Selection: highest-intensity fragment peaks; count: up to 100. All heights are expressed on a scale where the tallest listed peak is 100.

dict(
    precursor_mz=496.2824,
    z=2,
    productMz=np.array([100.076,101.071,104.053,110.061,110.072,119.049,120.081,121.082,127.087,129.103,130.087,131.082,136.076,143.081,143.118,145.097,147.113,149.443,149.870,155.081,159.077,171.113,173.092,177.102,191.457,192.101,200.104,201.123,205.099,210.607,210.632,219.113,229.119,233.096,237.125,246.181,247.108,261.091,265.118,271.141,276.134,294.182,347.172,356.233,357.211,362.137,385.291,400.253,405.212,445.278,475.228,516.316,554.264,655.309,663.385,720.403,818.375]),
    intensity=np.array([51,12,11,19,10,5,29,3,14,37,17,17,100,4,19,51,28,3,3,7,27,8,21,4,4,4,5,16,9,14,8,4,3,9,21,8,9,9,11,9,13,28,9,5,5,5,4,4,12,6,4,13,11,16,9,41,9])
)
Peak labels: 101.071 is imm Q, 120.081 is imm F, 129.103 is y1-H2O, 130.087 is y1-NH3, 131.082 is a2, 147.113 is y1, 159.077 is b2, 246.181 is y2, 271.141 is internal AAQ, 276.134 is internal GFA, 347.172 is internal GFAA, 356.233 is y3-H2O, 357.211 is y3-NH3, 445.278 is y4, 516.316 is y5, 663.385 is y6, 720.403 is y7
Likeliest peptide: TGIGFAAQVK
Confidence: 0.99
Modified residues: none; Mass error: +0.4 ppm; Explained intensity: 34%; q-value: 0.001; Protein match: ATP-dependent Clp protease ATP-binding subunit ClpX (clpX, Q0KBK3); Taxon: Cupriavidus necator; Precursor neutral mass: 990.550 Da; Residues whose order the peaks leave open: T1-G2, A7-Q8

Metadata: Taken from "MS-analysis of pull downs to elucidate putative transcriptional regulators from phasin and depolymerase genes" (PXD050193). Sample source (organism): Cupriavidus necator H16. Conditions of this sample: strain: Re2058/pCB113 (derived from H16); material: promoter pull-down eluate from crude protein extract; medium: mineral salts medium with canola oil and urea; treatment: promoter DNA pull-down. The digestion used trypsin. Data were collected on Q Exactive HF. Where isotope peaks gave a fragment's charge, it was converted to its singly charged m/z.